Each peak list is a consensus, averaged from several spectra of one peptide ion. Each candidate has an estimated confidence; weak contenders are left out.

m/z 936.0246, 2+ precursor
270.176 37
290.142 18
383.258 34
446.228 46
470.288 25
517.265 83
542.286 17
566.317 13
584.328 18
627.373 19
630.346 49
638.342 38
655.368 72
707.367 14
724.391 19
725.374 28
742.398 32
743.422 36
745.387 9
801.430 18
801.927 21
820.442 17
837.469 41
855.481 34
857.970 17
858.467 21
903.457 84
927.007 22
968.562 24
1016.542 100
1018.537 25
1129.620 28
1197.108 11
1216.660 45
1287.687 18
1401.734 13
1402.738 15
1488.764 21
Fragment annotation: 290.142 y2 +DR | 446.228 y4 +GV | 517.265 y5 +A | 630.346 y6 +I | 743.422 y7 +L | 903.457 y8 +C[Carbamidomethyl] | 1016.542 y9 +I | 1129.620 y10 +I | 1216.660 y11 +S | 1287.687 y12 +A | 1401.734 y13 +N | 1488.764 y14 +S | 801.430 y15(2+) +I | 857.970 y16(2+) +L | 270.176 b3 +GVL | 383.258 b4 +I | 470.288 b5 +S | 584.328 b6 +N | 655.368 b7 +A | 742.398 b8 +S | 855.481 b9 +I | 968.562 b10 +I | 566.317 b6-18 | 638.342 b7-17 | 724.391 b8-18 | 725.374 b8-17 | 837.469 b9-18 | 627.373 a7 | 927.007 prec-18(2+) | 801.927 y15(2+) iso1 | 858.467 y16(2+) iso1 | 1402.738 y13 iso1
Possible identities:
1) GVLISNASIIC[Carbamidomethyl]LIAGVDR (confident)
Modifications: carbamidomethylation on C11; Chemical formula: C81H143N23O25S; Bond coverage: 14 of 17; Order taken from the database: G1-V2, G15-V16, D17-R18

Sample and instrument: The sample originates from Zea mays. Fragment ions were generated by CID.